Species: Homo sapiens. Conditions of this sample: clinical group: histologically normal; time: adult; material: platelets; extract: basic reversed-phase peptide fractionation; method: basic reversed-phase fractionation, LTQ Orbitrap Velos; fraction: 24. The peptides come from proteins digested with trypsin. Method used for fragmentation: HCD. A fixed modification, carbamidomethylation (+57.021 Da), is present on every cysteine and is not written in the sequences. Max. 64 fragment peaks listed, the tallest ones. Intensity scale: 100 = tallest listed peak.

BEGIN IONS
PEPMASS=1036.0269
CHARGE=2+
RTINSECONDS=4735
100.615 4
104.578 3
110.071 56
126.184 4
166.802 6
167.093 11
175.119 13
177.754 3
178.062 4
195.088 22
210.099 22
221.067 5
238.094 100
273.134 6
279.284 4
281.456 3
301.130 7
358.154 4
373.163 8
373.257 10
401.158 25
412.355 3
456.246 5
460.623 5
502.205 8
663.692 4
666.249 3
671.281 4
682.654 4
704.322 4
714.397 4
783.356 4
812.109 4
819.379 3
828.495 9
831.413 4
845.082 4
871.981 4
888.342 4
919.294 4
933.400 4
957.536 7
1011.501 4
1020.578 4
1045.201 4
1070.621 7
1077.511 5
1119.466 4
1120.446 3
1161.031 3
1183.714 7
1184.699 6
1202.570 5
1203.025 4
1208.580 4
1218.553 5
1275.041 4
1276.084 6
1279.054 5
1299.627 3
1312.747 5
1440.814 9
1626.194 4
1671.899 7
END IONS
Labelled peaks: 175.119 [y1+]; 373.257 [y3+]; 828.495 [y7+]; 957.536 [y8+]; 1070.621 [y9+]; 1183.714 [y10+]; 1312.747 [y11+]; 1440.814 [y13+]; 238.094 [b2+]; 401.158 [b3+]; 502.205 [b4+]; 888.342 [b8+]; 210.099 [a2+]; 373.163 [a3+]; 273.134 [int HY-CO]; 301.130 [int HY]; 456.246 [int IENV]; 110.071 [immonium H]
ID: (+43.01)-GHYTEGAELIENVLEVVR - 0.99
Modifications: carbamylation on the N-terminus
Matched intensity: 59%
Bonds covered: 11 of 17
Protein match: Tubulin beta-1 chain (TUBB1, Q9H4B7)
Species: Homo sapiens